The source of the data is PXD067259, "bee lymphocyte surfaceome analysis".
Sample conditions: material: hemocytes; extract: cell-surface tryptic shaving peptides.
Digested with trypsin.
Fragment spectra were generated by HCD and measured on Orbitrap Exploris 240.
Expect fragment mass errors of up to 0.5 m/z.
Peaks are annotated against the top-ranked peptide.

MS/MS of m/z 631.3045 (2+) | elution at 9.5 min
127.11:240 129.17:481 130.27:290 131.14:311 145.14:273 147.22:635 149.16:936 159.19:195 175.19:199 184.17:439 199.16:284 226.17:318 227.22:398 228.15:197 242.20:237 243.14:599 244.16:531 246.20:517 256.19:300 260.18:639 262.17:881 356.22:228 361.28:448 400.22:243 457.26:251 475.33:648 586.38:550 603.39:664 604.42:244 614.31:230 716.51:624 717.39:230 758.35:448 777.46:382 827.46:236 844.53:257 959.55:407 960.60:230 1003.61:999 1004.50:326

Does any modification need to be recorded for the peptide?
No, nothing to report.

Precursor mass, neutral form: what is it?
M = (m/z − 1.00728) × 2 = 1260.594 Da.

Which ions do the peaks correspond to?
147.22 y1 +K | 262.17 y2 +D | 361.28 y3 +V | 475.33 y4 +N | 603.39 y5 +Q | 716.51 y6 +I | 844.53 y7 +Q | 959.55 y8 +D | 145.14 b2 +GS | 129.17 y1-H2O | 457.26 y4-H2O | 827.46 y7-NH3 | 127.11 b2-H2O | 184.17 b3-H2O | 400.22 b5-H2O | 604.42 y5 13C | 717.39 y6 13C | 960.60 y8 13C

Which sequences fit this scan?
GSGTDQIQNVDK 99%

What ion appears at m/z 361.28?
Identity of m/z 361.28: y3 - the last 3 residues (VDK), charge 1+.

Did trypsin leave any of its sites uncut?
No missed sites.

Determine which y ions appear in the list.
y1, y2, y3, y4, y5, y6, y7 and y8.